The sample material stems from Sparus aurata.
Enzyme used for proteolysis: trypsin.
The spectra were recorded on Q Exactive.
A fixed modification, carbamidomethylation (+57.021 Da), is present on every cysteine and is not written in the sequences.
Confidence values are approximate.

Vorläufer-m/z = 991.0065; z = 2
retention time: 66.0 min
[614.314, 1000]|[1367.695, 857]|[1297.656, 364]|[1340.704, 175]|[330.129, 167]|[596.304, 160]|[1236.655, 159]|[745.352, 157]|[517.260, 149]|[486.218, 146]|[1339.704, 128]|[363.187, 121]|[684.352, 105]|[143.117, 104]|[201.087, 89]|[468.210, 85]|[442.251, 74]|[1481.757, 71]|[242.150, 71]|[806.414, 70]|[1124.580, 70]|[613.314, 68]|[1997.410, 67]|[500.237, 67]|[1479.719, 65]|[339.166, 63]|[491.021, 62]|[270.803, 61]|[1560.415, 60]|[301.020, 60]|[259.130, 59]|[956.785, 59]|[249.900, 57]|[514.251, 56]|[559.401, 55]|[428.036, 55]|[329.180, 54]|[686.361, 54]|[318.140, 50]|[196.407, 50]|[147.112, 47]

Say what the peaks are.
y1 +K: 147.112
y3 +SE: 363.187
y5 +PG: 517.260
y6 +P: 614.314
y7 +M: 745.352
y12: 1297.656
b3 +AVA: 242.150
b5 +EE: 500.237
b6 +L: 613.314
b7 +A: 684.352
b12: 1236.655
b13 +M: 1367.695
y2-NH3: 259.130
y6-H2O: 596.304
a2: 143.117
a13: 1339.704
int(AE): 201.087
int(AEE): 330.129
int(PPGS): 339.166
int(PPGSE): 468.210
a13 isotope: 1340.704

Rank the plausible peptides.
AVAEELAPERGIMPPGSEK 99%

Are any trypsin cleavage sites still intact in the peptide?
1; cleavage was missed after R10.

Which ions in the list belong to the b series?
b3, b5, b6, b7, b12 and b13.

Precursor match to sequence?
Expected m/z 991.0066; deviation -0.1 ppm.